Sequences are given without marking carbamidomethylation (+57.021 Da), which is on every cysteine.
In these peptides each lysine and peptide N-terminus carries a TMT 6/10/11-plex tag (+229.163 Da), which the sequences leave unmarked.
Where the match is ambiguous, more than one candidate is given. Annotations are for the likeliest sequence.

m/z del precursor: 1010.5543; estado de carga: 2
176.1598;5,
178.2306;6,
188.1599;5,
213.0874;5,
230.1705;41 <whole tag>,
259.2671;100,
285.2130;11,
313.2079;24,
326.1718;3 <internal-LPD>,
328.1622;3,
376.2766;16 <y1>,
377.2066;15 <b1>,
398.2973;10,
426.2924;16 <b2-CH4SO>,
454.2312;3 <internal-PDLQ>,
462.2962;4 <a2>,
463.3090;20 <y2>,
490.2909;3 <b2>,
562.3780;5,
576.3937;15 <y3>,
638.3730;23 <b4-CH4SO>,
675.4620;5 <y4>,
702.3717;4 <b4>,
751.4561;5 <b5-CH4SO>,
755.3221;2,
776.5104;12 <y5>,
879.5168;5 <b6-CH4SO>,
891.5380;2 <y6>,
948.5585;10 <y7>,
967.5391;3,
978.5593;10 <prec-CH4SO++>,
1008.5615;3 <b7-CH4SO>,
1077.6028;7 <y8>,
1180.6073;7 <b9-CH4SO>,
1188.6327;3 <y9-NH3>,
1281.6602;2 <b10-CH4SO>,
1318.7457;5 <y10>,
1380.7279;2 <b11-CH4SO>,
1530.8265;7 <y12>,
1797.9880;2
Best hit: M[Oxidation]LPDLQEGDTVLSK, 99%
Calculated monoisotopic mass: 2019.0964 Da
Mass error: -1.2 ppm
Share of listed intensity explained: 58%
Cleavages seen: 11 of 13

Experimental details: Organism: Bacillus subtilis PY79. Recorded for this sample: strain: PY79; material: mature spores; extract: high pH reversed-phase peptide fraction; fraction: 3. Proteins were proteolysed with trypsin. Acquisition was done on Orbitrap Fusion.